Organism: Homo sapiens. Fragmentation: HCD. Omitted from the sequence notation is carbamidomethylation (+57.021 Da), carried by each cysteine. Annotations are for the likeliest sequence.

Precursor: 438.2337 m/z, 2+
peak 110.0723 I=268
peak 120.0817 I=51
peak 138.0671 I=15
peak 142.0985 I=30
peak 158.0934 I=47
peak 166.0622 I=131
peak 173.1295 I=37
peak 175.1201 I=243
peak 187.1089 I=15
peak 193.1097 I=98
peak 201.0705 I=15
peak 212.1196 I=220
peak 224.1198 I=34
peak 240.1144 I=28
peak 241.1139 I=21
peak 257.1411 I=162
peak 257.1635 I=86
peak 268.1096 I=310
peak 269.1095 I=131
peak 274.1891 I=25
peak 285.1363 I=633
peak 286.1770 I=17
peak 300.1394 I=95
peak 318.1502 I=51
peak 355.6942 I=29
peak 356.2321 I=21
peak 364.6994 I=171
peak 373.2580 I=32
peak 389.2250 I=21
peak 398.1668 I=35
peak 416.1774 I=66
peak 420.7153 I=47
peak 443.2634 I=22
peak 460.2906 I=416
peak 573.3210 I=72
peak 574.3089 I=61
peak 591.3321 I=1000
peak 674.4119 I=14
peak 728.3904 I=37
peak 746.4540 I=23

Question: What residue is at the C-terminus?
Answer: R = arginine.

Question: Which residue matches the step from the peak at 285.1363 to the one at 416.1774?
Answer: The separation is 131.0411, consistent with methionine (M) at residue mass 131.0405.

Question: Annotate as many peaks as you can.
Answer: imm H = 110.0723 | imm F = 120.0817 | y1-NH3 = 158.0934 | y1 = 175.1201 | internal-SV = 187.1089 | internal-HM-CO = 241.1139 | a2 = 257.1411 | y2-NH3 = 257.1635 | internal-HM = 269.1095 | y2 = 274.1891 | b2 = 285.1363 | internal-SVV = 286.1770 | internal-MSV-H2O = 300.1394 | internal-MSV = 318.1502 | y6-H2O²⁺ = 355.6942 | y3-NH3 = 356.2321 | y6²⁺ = 364.6994 | y3 = 373.2580 | b3-H2O = 398.1668 | b3 = 416.1774 | y4-NH3 = 443.2634 | y4 = 460.2906 | y5-H2O = 573.3210 | y5-NH3 = 574.3089 | y5 = 591.3321 | y6 = 728.3904

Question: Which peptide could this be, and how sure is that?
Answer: FHMSVVR - high, 99%

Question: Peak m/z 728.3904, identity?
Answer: Identity of m/z 728.3904: y6 - the last 6 residues (HMSVVR), charge 1+.

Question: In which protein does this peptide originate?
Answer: Programmed cell death protein 1 (PDCD1, Q15116), residues 106 to 112.